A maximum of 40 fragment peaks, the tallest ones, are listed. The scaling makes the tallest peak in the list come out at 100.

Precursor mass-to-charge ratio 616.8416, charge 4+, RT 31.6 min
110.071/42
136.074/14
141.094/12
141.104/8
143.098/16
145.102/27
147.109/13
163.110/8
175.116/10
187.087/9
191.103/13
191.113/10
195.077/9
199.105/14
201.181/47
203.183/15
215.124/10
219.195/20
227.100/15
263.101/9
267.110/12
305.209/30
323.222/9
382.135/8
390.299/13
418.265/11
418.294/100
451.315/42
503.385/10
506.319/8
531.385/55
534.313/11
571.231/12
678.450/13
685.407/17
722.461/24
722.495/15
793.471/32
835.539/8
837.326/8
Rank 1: (itraq8)-LLFDPEQTDEHIGTLK(itraq8) (confidence 0.90)
Theoretical neutral mass: 2463.3471 Da; Precursor error: -4.0 ppm; Explained intensity: 56%; Bonds covered: 7 of 15; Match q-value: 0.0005; Protein match: Sucrose synthase (Ahy_B06g080596, A0A444YIE4); Taxon: Arachis hypogaea
Marked peaks: 110.071 -> imm H | 199.105 -> internal PE-CO | 227.100 -> internal PE | 263.101 -> internal FD | 305.209 -> tag ion | 382.135 -> internal DEH | 390.299 -> a1 | 418.294 -> b1 | 451.315 -> y1 | 503.385 -> a2 | 531.385 -> b2 | 571.231 -> internal PEQTD | 678.450 -> b3 | 722.461 -> y4 | 793.471 -> b4 | 835.539 -> y5

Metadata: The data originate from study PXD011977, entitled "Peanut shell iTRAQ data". Sample source (organism): Arachis hypogaea. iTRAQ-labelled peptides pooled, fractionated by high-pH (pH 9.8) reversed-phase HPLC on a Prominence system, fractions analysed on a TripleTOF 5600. The sample: run type: fraction series; material: shell; extract: high-pH reversed-phase peptide fraction; itraq channels: mixed treatment conditions. The sample was digested using trypsin. Instrument used: TripleTOF 5600.